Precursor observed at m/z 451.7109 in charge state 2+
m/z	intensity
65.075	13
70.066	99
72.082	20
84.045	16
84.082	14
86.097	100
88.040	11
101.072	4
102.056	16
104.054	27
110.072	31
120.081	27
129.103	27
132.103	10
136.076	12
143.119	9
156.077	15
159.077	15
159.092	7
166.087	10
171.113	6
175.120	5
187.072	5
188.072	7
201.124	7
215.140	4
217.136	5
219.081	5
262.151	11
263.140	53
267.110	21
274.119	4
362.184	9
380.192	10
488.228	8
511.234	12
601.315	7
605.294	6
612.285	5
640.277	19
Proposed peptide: HELMEPF
Confidence: 0.95
Modifications: none; Chemical formula: C41H59N9O12S; Calculated mass: 901.4004 Da; Precursor mass error: +7.6 ppm; Backbone bonds with an ion: 5 of 6; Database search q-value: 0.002; Source protein: Peptidase M24 domain-containing protein (NEMVEDRAFT_v1g171629, A7SKM1); Location: 302-308; Taxon: Nematostella vectensis; Specificity: one end was not made by the enzyme
Ion assignments:
- 70.066: Imm-P
- 84.045: Imm-E-H2O
- 86.097: Imm-L/I
- 102.056: Imm-E
- 104.054: Imm-M
- 110.072: Imm-H
- 120.081: Imm-F
- 166.087: y1+
- 263.140: y2+
- 267.110: b2+
- 362.184: b3-H2O+
- 380.192: b3+
- 511.234: b4+
- 612.285: a5+
- 640.277: b5+

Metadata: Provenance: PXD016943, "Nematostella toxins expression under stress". Sample species: Nematostella vectensis. Digestion was done with trypsin. For these measurements the instrument was Q Exactive and fragmentation was done by HCD.